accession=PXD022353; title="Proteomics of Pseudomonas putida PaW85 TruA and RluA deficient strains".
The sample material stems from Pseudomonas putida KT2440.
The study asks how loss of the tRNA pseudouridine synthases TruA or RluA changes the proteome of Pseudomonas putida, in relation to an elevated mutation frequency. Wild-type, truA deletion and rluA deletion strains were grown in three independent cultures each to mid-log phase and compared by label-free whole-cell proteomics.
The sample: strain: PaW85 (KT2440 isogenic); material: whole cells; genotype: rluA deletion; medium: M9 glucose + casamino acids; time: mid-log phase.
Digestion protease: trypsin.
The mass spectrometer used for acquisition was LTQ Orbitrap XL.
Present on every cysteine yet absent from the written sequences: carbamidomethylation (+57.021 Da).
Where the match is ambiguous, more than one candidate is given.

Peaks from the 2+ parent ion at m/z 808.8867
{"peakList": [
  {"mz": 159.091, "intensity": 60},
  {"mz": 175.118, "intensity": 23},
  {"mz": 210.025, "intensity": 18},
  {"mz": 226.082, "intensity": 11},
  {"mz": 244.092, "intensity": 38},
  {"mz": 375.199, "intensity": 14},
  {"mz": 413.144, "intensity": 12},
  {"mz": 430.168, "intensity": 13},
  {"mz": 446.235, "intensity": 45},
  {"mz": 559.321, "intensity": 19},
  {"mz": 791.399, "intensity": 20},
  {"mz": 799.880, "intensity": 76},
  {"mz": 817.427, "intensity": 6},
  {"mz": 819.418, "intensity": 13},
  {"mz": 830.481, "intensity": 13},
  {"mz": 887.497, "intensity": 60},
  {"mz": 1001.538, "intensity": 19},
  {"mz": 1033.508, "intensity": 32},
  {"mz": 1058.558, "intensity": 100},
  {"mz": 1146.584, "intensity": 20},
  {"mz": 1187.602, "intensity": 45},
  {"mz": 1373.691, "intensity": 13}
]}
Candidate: QDWEGNGGTLLAAER, probability 0.50; else QDWEGNGGTIIAAER, probability 0.50
Leucine and isoleucine cannot be told apart here.
Annotated peaks (best match): 175.12 = y1, 375.20 = y3, 446.24 = y4, 559.32 = y5, 830.48 = y8, 887.50 = y9, 1001.54 = y10, 1058.56 = y11, 1187.60 = y12, 1373.69 = y13, 244.09 = b2, 430.17 = b3, 226.08 = b2-H2O, 413.14 = b3-NH3, 799.88 = precursor-H2O^2+, 159.09 = imm(W)